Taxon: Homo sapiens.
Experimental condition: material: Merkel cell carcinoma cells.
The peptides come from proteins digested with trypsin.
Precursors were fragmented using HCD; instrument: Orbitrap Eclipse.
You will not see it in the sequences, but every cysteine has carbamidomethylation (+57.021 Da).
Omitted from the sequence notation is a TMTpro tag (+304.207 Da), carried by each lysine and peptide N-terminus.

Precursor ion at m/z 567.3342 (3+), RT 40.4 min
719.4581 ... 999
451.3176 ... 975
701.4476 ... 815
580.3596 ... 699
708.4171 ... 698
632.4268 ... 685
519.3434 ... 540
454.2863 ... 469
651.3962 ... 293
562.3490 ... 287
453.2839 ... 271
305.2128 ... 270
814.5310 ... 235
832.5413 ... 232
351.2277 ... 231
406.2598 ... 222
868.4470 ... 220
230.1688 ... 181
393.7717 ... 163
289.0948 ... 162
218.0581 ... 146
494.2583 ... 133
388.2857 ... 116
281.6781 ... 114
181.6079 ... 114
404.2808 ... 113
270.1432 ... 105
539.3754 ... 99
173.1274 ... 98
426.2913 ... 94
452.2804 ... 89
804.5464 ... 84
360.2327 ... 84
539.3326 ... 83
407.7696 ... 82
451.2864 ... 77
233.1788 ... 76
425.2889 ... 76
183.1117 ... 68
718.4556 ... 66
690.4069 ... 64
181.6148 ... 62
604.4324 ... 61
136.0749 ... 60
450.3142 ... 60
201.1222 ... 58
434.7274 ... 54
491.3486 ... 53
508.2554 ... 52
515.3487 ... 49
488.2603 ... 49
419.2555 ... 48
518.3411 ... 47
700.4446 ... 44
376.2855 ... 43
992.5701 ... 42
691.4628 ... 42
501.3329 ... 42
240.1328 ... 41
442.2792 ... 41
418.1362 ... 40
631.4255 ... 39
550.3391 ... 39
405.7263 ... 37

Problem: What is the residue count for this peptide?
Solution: 10 residues long.

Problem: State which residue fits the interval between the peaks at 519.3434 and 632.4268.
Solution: A difference of 113.0834 is observed; it matches leucine or isoleucine (L/I), residue mass 113.0841.

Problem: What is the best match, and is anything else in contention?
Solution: TLLSLCGAEK, firm, 99%

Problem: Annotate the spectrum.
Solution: b4 (719.4581), y1 (451.3176), b4-H2O (701.4476), y2 (580.3596), y4 (708.4171), b3 (632.4268), b2 (519.3434), y3 (651.3962), y2-H2O (562.3490), whole tag (305.2128), b5-H2O (814.5310), b5 (832.5413), b1 (406.2598), y5 (868.4470), int CGA (289.0948), int CG (218.0581), y2-H2O++ (281.6781), int LS-CO (173.1274), a5 (804.5464), int LS-H2O (183.1117), y4-H2O (690.4069), a3 (604.4324), int LS (201.1222), y5++ (434.7274), a2 (491.3486), b6 (992.5701), a4 (691.4628), b2-H2O (501.3329), int CGAE (418.1362)

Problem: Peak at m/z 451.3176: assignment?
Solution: The ion at m/z 451.3176 is y1, corresponding to the last residue (K), charge 1+.

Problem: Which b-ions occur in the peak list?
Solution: b1, b2, b3, b4, b5 and b6.

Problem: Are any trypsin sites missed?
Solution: None.

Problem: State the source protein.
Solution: Ubiquitin carboxyl-terminal hydrolase 24 (USP24, Q9UPU5), residues 1575 to 1584.